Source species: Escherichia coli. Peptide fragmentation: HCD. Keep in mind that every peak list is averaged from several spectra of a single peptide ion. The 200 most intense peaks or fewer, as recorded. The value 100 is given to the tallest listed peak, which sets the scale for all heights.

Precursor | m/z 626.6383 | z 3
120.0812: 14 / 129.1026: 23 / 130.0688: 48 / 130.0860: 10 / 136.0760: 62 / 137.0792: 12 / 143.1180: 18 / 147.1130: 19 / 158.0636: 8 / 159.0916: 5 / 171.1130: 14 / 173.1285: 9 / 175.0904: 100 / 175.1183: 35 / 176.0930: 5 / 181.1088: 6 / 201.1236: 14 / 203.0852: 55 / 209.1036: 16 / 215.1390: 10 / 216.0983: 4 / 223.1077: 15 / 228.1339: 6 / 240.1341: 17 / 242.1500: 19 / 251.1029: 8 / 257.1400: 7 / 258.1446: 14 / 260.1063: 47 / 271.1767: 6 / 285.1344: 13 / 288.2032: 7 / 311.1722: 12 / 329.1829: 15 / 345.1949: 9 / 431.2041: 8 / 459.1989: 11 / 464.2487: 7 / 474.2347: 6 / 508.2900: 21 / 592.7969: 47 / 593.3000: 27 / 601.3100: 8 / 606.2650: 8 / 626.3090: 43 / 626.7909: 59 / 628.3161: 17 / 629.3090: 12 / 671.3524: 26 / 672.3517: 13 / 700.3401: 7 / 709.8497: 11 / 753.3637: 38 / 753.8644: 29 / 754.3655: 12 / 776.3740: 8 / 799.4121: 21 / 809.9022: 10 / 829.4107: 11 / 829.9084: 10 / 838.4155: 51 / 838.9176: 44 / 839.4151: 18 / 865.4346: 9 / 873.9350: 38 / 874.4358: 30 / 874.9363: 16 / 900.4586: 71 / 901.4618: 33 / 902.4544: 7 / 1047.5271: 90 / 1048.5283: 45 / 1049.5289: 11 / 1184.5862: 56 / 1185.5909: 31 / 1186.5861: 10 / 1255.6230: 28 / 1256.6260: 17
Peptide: MAGLSYAHFTQYGYLR [0.99]
From protein: MltA-interacting protein (mipA, P0A908)
Protein positions: 110-125
Protein's organism: Escherichia coli
Order not shown by the fragments: G13-Y14
Assigned peaks: imm. F at 120.0812, imm. Y at 136.0760, imm. Y iso1 at 137.0792, internal GL-CO at 143.1180, internal GL at 171.1130, internal LS-CO at 173.1285, a2 at 175.0904, y1 at 175.1183, a2 iso1 at 176.0930, internal AH-CO at 181.1088, internal LS at 201.1236, b2 at 203.0852, internal AH at 209.1036, internal SY-CO at 223.1077, internal GLS-H2O at 240.1341, internal AGL at 242.1500, internal SY at 251.1029, internal HF-CO at 257.1400, internal GLS at 258.1446, b3 at 260.1063, y2-NH3 at 271.1767, internal HF at 285.1344, y2 at 288.2032, internal AGLS at 329.1829, internal SYAH at 459.1989, y4 at 508.2900, y9^2+ at 592.7969, y9^2+ iso1 at 593.3000, y10^2+ at 628.3161, y5 at 671.3524, y5 iso1 at 672.3517, y11^2+ at 709.8497, y12^2+ at 753.3637, y12^2+ iso1 at 753.8644, y12^2+ iso2 at 754.3655, y6 at 799.4121, y13^2+ at 809.9022, y14-H2O^2+ at 829.4107, y14-H2O^2+ iso1 at 829.9084, y14^2+ at 838.4155, y14^2+ iso1 at 838.9176, y14^2+ iso2 at 839.4151, y15^2+ at 873.9350, y15^2+ iso1 at 874.4358, y15^2+ iso2 at 874.9363, y7 at 900.4586, y7 iso1 at 901.4618, y7 iso2 at 902.4544, y8 at 1047.5271, y8 iso1 at 1048.5283, y8 iso2 at 1049.5289, y9 at 1184.5862, y9 iso1 at 1185.5909, y9 iso2 at 1186.5861, y10 at 1255.6230, y10 iso1 at 1256.6260